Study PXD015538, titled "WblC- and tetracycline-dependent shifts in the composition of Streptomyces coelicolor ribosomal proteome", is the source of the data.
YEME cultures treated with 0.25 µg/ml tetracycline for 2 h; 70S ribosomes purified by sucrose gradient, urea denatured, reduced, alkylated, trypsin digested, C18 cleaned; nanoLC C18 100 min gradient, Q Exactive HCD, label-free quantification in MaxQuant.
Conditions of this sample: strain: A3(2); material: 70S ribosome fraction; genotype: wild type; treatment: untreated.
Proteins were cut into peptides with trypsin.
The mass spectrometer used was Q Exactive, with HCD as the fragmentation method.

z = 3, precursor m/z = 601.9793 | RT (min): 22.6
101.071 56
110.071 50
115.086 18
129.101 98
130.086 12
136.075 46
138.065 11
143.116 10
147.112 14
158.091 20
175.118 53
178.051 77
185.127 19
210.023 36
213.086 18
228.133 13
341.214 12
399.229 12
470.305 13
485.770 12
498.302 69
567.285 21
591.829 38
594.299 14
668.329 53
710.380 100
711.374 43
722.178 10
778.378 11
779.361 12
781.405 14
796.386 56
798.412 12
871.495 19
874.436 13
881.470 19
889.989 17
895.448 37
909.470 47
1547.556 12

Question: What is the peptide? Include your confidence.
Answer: LREVPDAQVQTYQTR [0.99]

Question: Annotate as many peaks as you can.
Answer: 175.118 [y1 +R]; 567.285 [y4 +YQT]; 668.329 [y5 +T]; 796.386 [y6 +Q]; 895.448 [y7 +V]; 399.229 [b3 +LRE]; 498.302 [b4 +V]; 710.380 [b6 +PD]; 781.405 [b7 +A]; 909.470 [b8 +Q]; 158.091 [y1-NH3]; 778.378 [y6-H2O]; 779.361 [y6-NH3]; 470.305 [a4]; 881.470 [a8]; 213.086 [int. PD]; 228.133 [int. QV]; 101.071 [imm. Q]; 136.075 [imm. Y]

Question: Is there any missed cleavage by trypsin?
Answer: 1 missed, following R2.

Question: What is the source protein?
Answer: Pyruvate dehydrogenase E1 component (aceE1, Q9S2Q3), residues 322 to 336.

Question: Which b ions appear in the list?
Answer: b3, b4, b6, b7 and b8.